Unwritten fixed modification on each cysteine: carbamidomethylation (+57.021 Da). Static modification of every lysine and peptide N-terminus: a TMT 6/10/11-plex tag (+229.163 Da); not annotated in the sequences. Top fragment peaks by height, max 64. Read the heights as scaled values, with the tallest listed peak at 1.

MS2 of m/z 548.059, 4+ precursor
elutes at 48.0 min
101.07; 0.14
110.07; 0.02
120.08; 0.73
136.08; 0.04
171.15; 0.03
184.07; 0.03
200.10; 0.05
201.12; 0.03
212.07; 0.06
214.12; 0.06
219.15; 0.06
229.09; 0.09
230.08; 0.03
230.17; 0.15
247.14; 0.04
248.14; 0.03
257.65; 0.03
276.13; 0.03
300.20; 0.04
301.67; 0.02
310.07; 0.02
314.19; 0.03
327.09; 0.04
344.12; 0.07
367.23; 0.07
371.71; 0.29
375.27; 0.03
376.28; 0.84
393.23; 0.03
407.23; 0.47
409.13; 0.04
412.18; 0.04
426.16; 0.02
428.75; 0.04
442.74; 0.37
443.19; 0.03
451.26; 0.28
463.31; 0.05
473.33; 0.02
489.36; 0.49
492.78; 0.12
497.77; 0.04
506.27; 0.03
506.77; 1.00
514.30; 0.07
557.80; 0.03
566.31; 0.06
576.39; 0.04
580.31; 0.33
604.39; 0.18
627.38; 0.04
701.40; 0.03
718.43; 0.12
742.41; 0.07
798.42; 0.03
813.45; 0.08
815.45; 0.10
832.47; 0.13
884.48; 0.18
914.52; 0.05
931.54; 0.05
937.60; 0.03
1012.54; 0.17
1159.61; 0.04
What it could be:
#1 HFLDAAQFVVNNDLK | 99%
Modified residues: only the fixed ones | Share of listed intensity explained: 84% | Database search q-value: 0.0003 | Protein: DUF3536 domain-containing protein (DQK91_14060, A0A6P1ZH06) | Protein's organism: Oceanidesulfovibrio marinus | Observed mass: 2188.207 Da | Residues whose order the peaks leave open: none
What each peak is: 506.77 -> b7++; 376.28 -> y1+; 120.08 -> immonium F; 489.36 -> y2+; 407.23 -> b5++; 442.74 -> b6++; 580.31 -> b8++; 371.71 -> b4++; 604.39 -> y3+; 884.48 -> b6+; 1012.54 -> b7+; 230.17 -> cleaved tag; 101.07 -> immonium Q; 832.47 -> y5+; 718.43 -> y4+; 815.45 -> y5-NH3+; 229.09 -> int NN; 813.45 -> b5+; 742.41 -> b4+; 514.30 -> b2+; 367.23 -> b1+; 344.12 -> int NND; 214.12 -> int VN; 219.15 -> int FV-CO; 914.52 -> y6-NH3+; 931.54 -> y6+; 200.10 -> int AQ; 1159.61 -> b8+; 247.14 -> int FV; 627.38 -> b3+; 497.77 -> b7-H2O++; 701.40 -> y4-NH3+; 276.13 -> int QF; 230.08 -> int ND; 314.19 -> b3++; 248.14 -> int QF-CO; 257.65 -> b2++; 110.07 -> immonium H

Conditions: Species of origin: Oceanidesulfovibrio marinus. Experimental condition: run type: fraction series; strain: CS1; material: cells. The sample was digested using trypsin. Tandem mass spectra were obtained on Q Exactive Plus by means of HCD fragmentation.